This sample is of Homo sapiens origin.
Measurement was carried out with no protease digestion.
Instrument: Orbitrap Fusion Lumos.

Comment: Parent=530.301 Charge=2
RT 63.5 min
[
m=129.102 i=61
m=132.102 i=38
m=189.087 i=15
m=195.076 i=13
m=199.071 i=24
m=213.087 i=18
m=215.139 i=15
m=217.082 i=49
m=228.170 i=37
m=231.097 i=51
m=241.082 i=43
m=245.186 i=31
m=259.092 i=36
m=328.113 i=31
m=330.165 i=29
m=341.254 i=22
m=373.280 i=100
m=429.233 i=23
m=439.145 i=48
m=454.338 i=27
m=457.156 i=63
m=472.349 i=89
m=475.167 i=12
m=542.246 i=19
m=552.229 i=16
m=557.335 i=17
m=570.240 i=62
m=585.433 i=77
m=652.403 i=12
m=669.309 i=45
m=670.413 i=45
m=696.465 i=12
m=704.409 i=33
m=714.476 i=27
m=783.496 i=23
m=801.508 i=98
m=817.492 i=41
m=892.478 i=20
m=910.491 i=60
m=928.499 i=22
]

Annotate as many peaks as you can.
132.102 [y1], 189.087 [int. ES-28], 199.071 [int. ES-18], 217.082 [int. ES], 228.170 [int. VK], 231.097 [a2], 241.082 [b2-18], 245.186 [y2], 259.092 [b2], 328.113 [b3-18], 330.165 [int. SEI], 341.254 [int. IVK], 373.280 [y3], 429.233 [int. SEIV], 454.338 [y4-18], 457.156 [b4-18], 472.349 [y4], 475.167 [b4], 570.240 [b5-18], 585.433 [y5], 669.309 [b6-18], 696.465 [y6-18], 714.476 [y6], 783.496 [y7-18], 801.508 [y7], 910.491 [b8-18], 928.499 [b8]

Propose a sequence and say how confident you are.
EESEIVKLL (0.99)